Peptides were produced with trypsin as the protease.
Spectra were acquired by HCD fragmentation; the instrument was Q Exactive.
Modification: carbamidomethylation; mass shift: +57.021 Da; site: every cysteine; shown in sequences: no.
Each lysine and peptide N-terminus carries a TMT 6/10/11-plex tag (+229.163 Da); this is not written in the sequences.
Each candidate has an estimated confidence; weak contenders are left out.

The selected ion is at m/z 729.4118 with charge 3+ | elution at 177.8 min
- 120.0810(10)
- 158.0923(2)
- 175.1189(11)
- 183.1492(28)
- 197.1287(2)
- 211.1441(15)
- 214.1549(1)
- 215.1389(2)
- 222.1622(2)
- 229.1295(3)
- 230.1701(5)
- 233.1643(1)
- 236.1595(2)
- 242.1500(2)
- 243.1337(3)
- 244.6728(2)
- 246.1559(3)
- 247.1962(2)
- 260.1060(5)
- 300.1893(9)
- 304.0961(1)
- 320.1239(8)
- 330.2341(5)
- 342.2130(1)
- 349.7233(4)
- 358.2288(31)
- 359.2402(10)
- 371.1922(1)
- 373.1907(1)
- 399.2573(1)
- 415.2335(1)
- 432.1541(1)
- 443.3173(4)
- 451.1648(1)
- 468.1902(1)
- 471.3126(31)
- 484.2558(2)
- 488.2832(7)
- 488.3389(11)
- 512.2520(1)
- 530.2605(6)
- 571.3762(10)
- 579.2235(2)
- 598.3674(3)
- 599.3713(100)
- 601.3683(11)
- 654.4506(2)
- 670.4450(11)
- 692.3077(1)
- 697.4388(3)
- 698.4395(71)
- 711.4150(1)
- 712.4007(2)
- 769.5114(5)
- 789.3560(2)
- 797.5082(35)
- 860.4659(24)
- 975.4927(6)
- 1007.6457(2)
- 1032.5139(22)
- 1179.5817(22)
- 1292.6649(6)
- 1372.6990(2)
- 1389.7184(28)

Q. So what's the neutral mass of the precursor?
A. (m/z − 1.00728) × 3 = 2185.214 Da.

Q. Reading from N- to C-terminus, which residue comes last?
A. Arginine (R)

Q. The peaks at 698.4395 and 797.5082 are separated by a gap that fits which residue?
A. The gap amounts to 99.0687; the matching residue is valine (V) at residue mass 99.0684.

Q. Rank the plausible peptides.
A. QLQVVPLFGDMQIELAR, secure, 99%

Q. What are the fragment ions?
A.
b(3)	599.3713
b(4)	698.4395
b(5)	797.5082
b(1)	358.2288
b(2)	471.3126
internal-PL-CO	183.1492
y(12)	1389.7184
y(7)	860.4659
y(9)	1032.5139
y(10)	1179.5817
internal-PL	211.1441
a(4)	670.4450
y(1)	175.1189
y(5)	601.3683
a(3)	571.3762
immonium F	120.0810
y(3)	359.2402
internal-FGD	320.1239
y(4)	488.2832
internal-PLFGD	530.2605
y(8)	975.4927
y(11)	1292.6649
whole tag	230.1701
a(1)	330.2341
internal-MQ	260.1060
a(5)	769.5114
a(2)	443.3173
y(2)	246.1559
internal-IE	243.1337
y(2)-NH3	229.1295
internal-VP	197.1287
b(7)	1007.6457
internal-LQ	242.1500
internal-IE-CO	215.1389
y(6)-NH3	712.4007
y(1)-NH3	158.0923
y(12)-NH3	1372.6990
y(3)-NH3	342.2130
internal-LQ-CO	214.1549
internal-PLFG	415.2335
internal-QIE	371.1922
internal-FGDM	451.1648
internal-MQI	373.1907
internal-GDM	304.0961
y(6)-H2O	711.4150
internal-GDMQ	432.1541

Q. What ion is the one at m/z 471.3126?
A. m/z: 471.3126 | Ion: b(2) | Description: the first 2 residues (QL), charge 1+

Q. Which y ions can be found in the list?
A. y1, y2, y3, y4, y5, y7, y8, y9, y10, y11 and y12.